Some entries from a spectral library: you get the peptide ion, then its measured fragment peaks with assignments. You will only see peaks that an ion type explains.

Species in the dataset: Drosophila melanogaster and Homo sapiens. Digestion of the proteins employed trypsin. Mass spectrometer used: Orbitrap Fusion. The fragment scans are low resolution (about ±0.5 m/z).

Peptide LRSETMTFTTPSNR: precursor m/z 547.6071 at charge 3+
120.11 97 Imm-F
136.06 39 b(2)(2+)
157.08 32 y(1)-H2O
175.12 47 y(1)
237.19 27 y(4)(2+)
244.13 45 b(4)(2+)
473.21 100 y(4)
474.23 20 y(4) iso1
574.25 41 y(5)
575.32 21 y(5) iso1
587.23 27 b(5)
675.29 46 y(6)
677.27 24 b(12)(2+) or y(12)-H2O(2+)
718.31 30 b(6)
819.31 38 b(7)
822.29 18 y(7)
966.38 19 b(8)
ID confidence: 0.99

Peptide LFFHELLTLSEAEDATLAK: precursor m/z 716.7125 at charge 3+
120.02 78 Imm-F
147.04 25 y(1)
233.09 27 a(2)
331.21 24 y(3)
414.14 22 y(4)-H2O
432.27 28 y(4)
503.29 32 y(5)
618.31 41 y(6)
674.20 42 b(5)
675.16 18 b(5) iso1
747.29 49 y(7)
748.27 24 y(7) iso1
759.28 18 a(6)
787.35 62 b(6)
788.27 20 b(6) iso1
818.28 100 y(8)
819.35 59 y(8) iso1
900.34 35 b(7)
901.32 25 b(7) iso1
947.35 37 y(9)
983.40 66 b(8)-H2O
984.38 44 b(8)-H2O iso1
1001.41 42 b(8) or b(18)(2+)
1034.35 60 y(10)
1035.36 37 y(10) iso1
ID confidence: 0.99

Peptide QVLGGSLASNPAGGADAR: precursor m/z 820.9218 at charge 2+
175.08 28 y(1)
200.07 73 a(2)
210.06 16 b(2)-H2O
228.09 52 b(2)
246.14 61 y(2)
324.11 15 b(3)-NH3
341.17 31 b(3)
361.12 11 y(3)
381.16 12 b(4)-NH3
437.10 12 b(5)-H2O
438.17 19 b(5)-NH3
489.23 19 y(5)
525.12 12 b(6)-NH3
546.03 32 y(6)
593.77 11 y(13)(2+)
708.35 10 b(8)-H2O
714.27 100 y(8)
715.22 19 y(8) iso1
811.90 99 parent-H2O(2+)
828.33 34 y(9)
829.20 13 y(9) iso1
915.29 67 y(10)
916.29 22 y(10) iso1
986.41 63 y(11)
987.44 25 y(11) iso1
1099.40 30 y(12)
1100.40 21 y(12) iso1
1300.47 20 y(15)
1301.43 13 y(15) iso1
1413.51 12 y(16)
ID confidence: 0.99

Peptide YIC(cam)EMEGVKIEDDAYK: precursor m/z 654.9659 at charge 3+
136.18 70 Imm-Y
147.19 14 y(1)
249.20 71 a(2)
277.21 10 b(2)
310.23 9 y(2)
381.25 8 y(3)
496.27 8 y(4)
563.11 6 y(14)(3+)
569.59 10 y(10)(2+)
611.26 7 y(5)
648.89 31 parent-H2O(3+)
699.44 15 y(12)(2+)
740.24 11 y(6)
763.75 9 y(13)(2+)
844.00 100 y(14)(2+)
853.25 10 y(7)
981.38 9 y(8)
1137.45 7 y(10)
ID confidence: 0.99

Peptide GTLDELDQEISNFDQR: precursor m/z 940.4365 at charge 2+
159.04 17 b(2)
175.10 32 y(1)
244.03 12 a(3)
254.13 23 b(3)-H2O
286.10 14 y(2)-NH3
303.16 94 y(2)
369.14 17 b(4)-H2O
387.03 15 b(4)
418.12 27 y(3)
498.16 26 b(5)-H2O
516.09 14 b(5)
565.13 19 y(4)
629.19 13 b(6)
679.19 21 y(5)
766.25 100 y(6)
767.26 53 y(6) iso1
879.29 54 y(7)
1008.38 39 y(8)
1009.32 23 y(8) iso1
1119.40 19 y(9)-NH3
1136.41 30 y(9)
1251.35 27 y(10)
1252.43 19 y(10) iso1
ID confidence: 0.99